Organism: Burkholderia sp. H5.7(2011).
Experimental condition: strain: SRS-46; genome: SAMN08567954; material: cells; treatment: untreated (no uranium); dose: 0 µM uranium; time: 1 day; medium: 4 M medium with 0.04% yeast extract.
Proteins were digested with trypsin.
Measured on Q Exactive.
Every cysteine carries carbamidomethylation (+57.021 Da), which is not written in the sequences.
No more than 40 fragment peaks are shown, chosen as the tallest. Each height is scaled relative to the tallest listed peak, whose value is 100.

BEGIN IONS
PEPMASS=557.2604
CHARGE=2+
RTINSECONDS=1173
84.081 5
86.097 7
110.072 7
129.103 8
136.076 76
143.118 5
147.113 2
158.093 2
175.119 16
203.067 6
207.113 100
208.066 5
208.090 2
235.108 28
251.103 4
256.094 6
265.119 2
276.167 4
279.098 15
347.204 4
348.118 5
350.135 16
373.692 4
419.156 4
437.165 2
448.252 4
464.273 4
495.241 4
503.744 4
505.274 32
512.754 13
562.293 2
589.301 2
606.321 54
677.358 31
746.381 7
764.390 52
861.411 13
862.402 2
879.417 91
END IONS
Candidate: AYDSATGTATR
Confidence: confident
Theoretical neutral mass: 1112.5098 Da
Error: -3.2 ppm
Matched intensity: 87%
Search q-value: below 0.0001
Order not shown by the fragments: A1-Y2
Peaks accounted for:
- a_2+, 207.113
- y_9+, 879.417
- imm Y, 136.076
- y_6+, 606.321
- y_8+, 764.390
- y_5+, 505.274
- y_7+, 677.358
- b_2+, 235.108
- y_1+, 175.119
- b_3+, 350.135
- int YD, 279.098
- y_9-H2O+, 861.411
- y_8-H2O+, 746.381
- int DS, 203.067
- y_4+, 448.252
- b_4-H2O+, 419.156
- y_8-H2O++, 373.692
- y_3+, 347.204
- int YD-CO, 251.103
- y_2+, 276.167
- y_1-NH3+, 158.093
- b_4+, 437.165